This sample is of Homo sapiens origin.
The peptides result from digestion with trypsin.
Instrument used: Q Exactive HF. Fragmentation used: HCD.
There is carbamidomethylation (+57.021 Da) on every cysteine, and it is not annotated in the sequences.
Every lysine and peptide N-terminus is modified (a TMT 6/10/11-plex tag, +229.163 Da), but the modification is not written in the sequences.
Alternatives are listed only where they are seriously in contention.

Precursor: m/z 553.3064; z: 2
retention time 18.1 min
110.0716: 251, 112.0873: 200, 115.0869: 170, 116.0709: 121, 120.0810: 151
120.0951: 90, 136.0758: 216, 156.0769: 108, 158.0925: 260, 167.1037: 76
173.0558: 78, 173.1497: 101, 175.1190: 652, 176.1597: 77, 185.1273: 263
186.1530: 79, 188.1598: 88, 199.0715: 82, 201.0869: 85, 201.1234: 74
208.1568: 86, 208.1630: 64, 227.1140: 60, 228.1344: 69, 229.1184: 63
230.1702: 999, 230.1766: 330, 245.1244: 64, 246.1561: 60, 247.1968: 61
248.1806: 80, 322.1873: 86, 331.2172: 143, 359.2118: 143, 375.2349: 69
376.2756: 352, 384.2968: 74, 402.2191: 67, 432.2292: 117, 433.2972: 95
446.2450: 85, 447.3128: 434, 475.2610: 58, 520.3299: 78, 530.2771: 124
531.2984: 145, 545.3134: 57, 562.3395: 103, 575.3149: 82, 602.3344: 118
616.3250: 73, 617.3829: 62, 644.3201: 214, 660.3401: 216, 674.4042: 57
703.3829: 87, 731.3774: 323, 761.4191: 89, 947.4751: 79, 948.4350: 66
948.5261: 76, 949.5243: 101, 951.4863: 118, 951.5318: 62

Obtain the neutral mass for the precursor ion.
With 1.00728 as the proton mass, (m/z − 1.00728) × 2 = 1104.598 Da.

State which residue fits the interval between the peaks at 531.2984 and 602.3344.
The distance between the peaks is 71.0360, which fits the residue mass of alanine (A), 71.0371.

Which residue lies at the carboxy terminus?
R (arginine).

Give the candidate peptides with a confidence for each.
TAEAELSR
Match confidence: confident

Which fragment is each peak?
175.1190 y1
375.2349 y3
575.3149 y5
331.2172 b1
531.2984 b3
602.3344 b4
731.3774 b5
158.0925 y1-NH3
245.1244 y2-NH3
703.3829 a5
112.0873 immonium R-NH3
230.1702 intact tag

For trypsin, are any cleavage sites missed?
None were missed.

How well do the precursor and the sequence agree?
With a calculated m/z of 553.3062, the error comes to +0.4 ppm.

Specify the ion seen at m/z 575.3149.
The ion y5 accounts for m/z 575.3149: the last 5 residues (AELSR), charge 1+.

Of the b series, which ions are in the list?
b1, b3, b4 and b5.